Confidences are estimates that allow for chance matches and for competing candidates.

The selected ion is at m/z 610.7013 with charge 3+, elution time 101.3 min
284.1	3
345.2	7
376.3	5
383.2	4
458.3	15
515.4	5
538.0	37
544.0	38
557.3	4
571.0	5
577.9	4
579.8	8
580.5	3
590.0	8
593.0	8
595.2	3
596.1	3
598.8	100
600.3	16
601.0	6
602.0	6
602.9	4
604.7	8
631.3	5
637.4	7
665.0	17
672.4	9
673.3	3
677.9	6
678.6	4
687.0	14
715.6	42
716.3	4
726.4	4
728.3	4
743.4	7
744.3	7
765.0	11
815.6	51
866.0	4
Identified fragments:
345.2	y3
458.3	y4
557.3	y5
672.4	y6
515.4	y7++
544.0	y8++
600.3	y9++
665.0	y10++
715.6	y11++
765.0	y12++
815.6	y13++
866.0	y14++
631.3	b6
579.8	b9++
637.4	b10++
687.0	b11++
743.4	b12++
284.1	b3-H2O
383.2	b4-H2O
726.4	b7-H2O
604.7	prec-H2O+++
673.3	y6 isotope
Sequence: VTTVTEIGK(+229.16)DVIGLR
Estimated confidence: 0.99
Mods: a TMT 6/10/11-plex tag on K9
Monoisotopic mass: 1829.0825 Da
Precursor error: -0.2 ppm
Share of listed intensity explained: 56%
Cleavages seen: 12 of 14
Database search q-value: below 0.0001
Protein: Coatomer subunit alpha (COPA, P53621)
Protein positions: 1203-1217
Measured neutral mass: 1829.082 Da

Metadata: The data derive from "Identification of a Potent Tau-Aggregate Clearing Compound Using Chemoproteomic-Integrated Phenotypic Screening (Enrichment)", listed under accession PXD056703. The sample under study is from Homo sapiens. Sample conditions: strain: SH-SY5Y; material: cell lysate; extract: streptavidin enrichment of probe-labelled proteins. Protease: trypsin. Spectra from Orbitrap Fusion Lumos, fragmentation method CID. Expect fragment mass errors of up to 0.5 m/z.